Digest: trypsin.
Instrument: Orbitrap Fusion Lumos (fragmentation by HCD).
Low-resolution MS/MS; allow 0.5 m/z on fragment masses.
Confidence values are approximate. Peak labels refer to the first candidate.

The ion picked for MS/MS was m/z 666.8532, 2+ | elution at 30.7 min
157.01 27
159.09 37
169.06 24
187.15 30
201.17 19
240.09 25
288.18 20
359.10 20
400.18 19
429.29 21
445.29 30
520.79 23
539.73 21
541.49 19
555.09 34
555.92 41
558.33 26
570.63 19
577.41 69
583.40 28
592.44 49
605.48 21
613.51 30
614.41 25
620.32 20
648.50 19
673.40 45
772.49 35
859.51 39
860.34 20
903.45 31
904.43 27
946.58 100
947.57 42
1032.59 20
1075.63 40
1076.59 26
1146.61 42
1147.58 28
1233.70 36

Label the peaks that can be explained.
a2+ 159.09
b2-H2O+ 169.06
b2+ 187.15
y2-NH3+ 201.17
b3-H2O+ 240.09
y4+ 445.29
y5+ 558.33
y6+ 673.40
y7+ 772.49
y8+ 859.51
y8+ isotope 860.34
y9+ 946.58
y9+ isotope 947.57
y10+ 1075.63
y10+ isotope 1076.59
y11+ 1146.61
y11+ isotope 1147.58
y12+ 1233.70

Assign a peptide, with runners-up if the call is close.
VSAESSVDINLAK (secure)